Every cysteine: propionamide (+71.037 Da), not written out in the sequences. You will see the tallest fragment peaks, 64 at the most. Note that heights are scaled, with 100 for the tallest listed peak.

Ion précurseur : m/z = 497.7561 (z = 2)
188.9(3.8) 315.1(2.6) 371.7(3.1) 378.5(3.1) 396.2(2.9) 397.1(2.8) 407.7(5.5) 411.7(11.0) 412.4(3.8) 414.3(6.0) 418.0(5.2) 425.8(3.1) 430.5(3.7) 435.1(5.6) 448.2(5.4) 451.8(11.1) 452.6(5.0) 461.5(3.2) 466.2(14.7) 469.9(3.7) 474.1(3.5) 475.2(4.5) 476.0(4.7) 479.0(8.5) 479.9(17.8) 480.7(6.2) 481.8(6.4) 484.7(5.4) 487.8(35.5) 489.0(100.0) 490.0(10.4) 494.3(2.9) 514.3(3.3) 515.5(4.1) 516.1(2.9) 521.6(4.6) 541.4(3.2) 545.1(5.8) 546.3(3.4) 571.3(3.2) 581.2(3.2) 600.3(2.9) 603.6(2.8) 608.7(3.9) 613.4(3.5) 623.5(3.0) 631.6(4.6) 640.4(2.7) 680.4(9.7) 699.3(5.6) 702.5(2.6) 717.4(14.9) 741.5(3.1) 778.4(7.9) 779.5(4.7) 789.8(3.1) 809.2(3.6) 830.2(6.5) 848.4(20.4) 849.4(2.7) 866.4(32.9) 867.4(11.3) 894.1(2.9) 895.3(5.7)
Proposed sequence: KGEVMATMK
Match confidence: 99%
Not ruled out: -
Modifications: none; Chemical formula: C41H75N11O13S2; Share of listed intensity explained: 40%; Source protein: Sulfate adenylyltransferase (sat, A0ABQ0EAQ0); Residues: 108-116; Stretches of unproven order: G2-E3, M5-T7
Peak labels:
* 680.4 = y6
* 866.4 = y8
* 315.1 = b3
* 414.3 = b4
* 717.4 = b7
* 848.4 = b8
* 699.3 = b7-H2O
* 489.0 = precursor-H2O++
* 867.4 = y8 isotope

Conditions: The origin of the sample is Desulfovibrio falkowii. The sample: strain: G11 (DSM 7057); material: cells; medium: heterotrophic (acetate/H2/CO2/sulphate); time: late exponential phase. Protease for the digest: trypsin. Spectra were recorded on LTQ Orbitrap using CID fragmentation. Fragment tolerance: 0.5 m/z.